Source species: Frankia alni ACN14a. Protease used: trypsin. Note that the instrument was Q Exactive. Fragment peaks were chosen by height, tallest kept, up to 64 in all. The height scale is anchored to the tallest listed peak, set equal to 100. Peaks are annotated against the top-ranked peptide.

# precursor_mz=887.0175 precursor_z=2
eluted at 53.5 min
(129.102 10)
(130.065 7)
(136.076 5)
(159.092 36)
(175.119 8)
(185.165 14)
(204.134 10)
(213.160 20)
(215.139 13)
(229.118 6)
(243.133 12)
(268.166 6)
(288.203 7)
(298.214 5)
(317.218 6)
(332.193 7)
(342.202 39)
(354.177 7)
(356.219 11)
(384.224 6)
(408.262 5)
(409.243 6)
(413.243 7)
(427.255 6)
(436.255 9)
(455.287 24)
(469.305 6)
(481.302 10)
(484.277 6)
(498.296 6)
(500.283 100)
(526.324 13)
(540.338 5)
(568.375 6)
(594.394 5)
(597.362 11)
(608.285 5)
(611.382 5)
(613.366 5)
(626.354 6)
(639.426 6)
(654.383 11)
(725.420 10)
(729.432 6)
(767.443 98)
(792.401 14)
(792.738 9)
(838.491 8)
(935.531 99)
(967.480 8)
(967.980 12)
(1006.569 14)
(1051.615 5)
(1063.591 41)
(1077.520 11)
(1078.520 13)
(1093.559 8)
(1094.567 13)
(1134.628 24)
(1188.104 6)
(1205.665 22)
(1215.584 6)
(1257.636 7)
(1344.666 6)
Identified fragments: y1-H2O (129.102); a2 (185.165); b2 (213.160); int(EL-CO) (215.139); int(VE) (229.118); int(EL) (243.133); int(PGL) (268.166); int(LLA) (298.214); y4 (332.193); b3 (342.202); int(PAGGA) (354.177); int(ELL) (356.219); int(ELLA) (427.255); int(PAPGL) (436.255); b4 (455.287); y6 (500.283); b5 (568.375); y7 (613.366); y9 (767.443); y11 (935.531); y12 (1006.569); y13 (1063.591); y14 (1134.628); y15 (1205.665)
Interpretation: LVELLAAGAPAPGLPAGGAK
Certainty: very high, 99%
Not ruled out: none close
Modified residues: none | Calculated monoisotopic mass: 1772.0196 Da | Precursor mass error: +0.5 ppm | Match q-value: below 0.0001 | From protein: Acetylornithine aminotransferase (argD, Q0RFA9) | Residues: 89-108 | Precursor neutral mass: 1772.020 Da